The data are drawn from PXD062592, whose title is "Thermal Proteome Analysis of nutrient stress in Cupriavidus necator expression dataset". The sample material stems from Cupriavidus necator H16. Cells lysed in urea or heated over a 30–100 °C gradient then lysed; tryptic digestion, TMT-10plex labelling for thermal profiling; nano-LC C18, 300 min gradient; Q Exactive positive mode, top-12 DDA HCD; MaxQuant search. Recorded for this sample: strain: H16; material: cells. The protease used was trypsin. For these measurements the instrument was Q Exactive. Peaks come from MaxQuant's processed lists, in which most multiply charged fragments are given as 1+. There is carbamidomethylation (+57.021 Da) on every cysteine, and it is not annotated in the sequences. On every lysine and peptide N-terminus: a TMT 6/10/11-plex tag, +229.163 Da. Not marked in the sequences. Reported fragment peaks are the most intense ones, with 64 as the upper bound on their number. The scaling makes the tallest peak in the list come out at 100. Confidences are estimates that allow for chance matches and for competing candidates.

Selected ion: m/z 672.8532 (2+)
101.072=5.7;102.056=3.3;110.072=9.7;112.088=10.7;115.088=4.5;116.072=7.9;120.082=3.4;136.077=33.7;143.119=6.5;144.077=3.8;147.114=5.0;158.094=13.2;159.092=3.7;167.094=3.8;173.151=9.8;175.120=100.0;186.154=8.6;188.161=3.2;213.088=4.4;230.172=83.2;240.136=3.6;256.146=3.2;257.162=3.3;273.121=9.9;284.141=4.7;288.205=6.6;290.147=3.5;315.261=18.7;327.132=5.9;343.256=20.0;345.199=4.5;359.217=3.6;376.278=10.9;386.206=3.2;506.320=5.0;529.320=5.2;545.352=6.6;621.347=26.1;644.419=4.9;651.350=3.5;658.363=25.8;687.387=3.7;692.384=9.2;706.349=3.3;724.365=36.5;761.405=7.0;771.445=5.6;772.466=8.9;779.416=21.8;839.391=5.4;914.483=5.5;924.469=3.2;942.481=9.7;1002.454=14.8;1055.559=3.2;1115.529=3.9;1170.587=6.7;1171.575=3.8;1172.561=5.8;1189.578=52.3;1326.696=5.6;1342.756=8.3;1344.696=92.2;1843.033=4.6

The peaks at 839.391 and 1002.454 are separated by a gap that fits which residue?
The distance between the peaks is 163.063, which fits the residue mass of tyrosine (Y), 163.063.

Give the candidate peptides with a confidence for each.
IYDASYIDR - 99%

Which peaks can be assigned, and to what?
112.09 imm(R-NH3)
136.08 imm(Y)
158.09 y1-NH3
175.12 y1
230.17 cleaved tag
273.12 y2-NH3
290.15 y2
315.26 a1
343.26 b1
386.21 y3-NH3
506.32 b2
621.35 b3
692.38 b4
706.35 y6-H2O
724.37 y6
761.41 b5-H2O
779.42 b5
839.39 y7
914.48 a6
924.47 b6-H2O
942.48 b6
1002.45 y8
1055.56 b7
1170.59 b8
1344.70 p

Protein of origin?
Cysteine synthase (cysK1, Q0KDG7), residues 226 to 234.

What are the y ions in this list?
y1, y2, y6, y7 and y8.

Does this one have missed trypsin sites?
Count: 0.